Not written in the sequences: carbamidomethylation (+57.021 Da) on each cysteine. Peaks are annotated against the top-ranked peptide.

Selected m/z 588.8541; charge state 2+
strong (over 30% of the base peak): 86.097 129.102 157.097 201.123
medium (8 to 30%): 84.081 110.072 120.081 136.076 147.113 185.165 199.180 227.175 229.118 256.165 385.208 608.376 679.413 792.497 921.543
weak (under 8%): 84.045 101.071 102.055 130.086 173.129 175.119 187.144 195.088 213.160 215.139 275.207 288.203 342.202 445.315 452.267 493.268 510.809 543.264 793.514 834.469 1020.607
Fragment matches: y1 +K = 147.11 | y2 +K = 275.21 | y4 +GL = 445.32 | y5 +Y = 608.38 | y6 +A = 679.41 | y7 +I = 792.50 | y8 +E = 921.54 | y9 +V = 1020.61 | y9++ = 510.81 | b1 +(carb)-L = 157.10 | b2 +V = 256.17 | b3 +E = 385.21 | y1-NH3 = 130.09 | y8-H2O++ = 452.27 | a1 = 129.10 | int(VE-CO) = 201.12 | int(VE) = 229.12 | int(VEI) = 342.20 | E-H2O immonium = 84.05 | K-NH3 immonium = 84.08 | L/I immonium = 86.10 | E immonium = 102.06 | Y immonium = 136.08
Hits:
  (carb)-LVEIAYGLKK: strong
Mods: carbamylation on the N-terminus; Calculated mass: 1175.6914 Da; Cleavages seen: 8 of 9; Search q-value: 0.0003; From protein: Elongation factor 1-delta (NEMVEDRAFT_v1g219557, A7SYL3); Species: Nematostella vectensis

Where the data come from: Organism: Nematostella vectensis. Cleaved with trypsin. Spectra were recorded on Q Exactive using HCD fragmentation.